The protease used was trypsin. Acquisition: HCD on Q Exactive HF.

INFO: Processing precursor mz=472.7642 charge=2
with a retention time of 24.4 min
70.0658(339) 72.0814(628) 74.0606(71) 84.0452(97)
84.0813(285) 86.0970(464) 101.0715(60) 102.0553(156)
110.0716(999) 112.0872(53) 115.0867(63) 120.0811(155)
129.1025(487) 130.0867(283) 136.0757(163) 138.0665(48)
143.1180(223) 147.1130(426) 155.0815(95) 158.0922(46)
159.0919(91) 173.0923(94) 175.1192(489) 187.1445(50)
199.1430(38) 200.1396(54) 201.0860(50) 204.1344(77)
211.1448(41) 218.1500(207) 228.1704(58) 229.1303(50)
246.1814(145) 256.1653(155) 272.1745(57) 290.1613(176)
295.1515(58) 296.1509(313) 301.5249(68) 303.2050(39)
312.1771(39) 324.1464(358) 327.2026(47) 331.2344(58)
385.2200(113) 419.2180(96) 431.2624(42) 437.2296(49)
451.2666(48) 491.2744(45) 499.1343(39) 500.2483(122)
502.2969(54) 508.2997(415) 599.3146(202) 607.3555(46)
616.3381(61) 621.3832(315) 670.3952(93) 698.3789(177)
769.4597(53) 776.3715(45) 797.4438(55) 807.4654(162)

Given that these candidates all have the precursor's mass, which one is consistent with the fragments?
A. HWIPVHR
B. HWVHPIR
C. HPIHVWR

Result: A, HWIPVHR. For the b and y ions, the match counts are 7 for A, 4 for B and 2 for C.

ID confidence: 0.99
Fragment assignments: {"70.07": "immonium P", "72.08": "immonium V", "86.10": "immonium L/I", "110.07": "immonium H", "112.09": "immonium R-NH3", "158.09": "y1-NH3", "159.09": "immonium W", "175.12": "y1", "211.14": "int. IP", "295.15": "y2-NH3", "296.15": "a2", "312.18": "y2", "324.15": "b2", "419.22": "b3-H2O", "437.23": "b3", "491.27": "y4-NH3", "508.30": "y4", "621.38": "y5", "807.47": "y6"}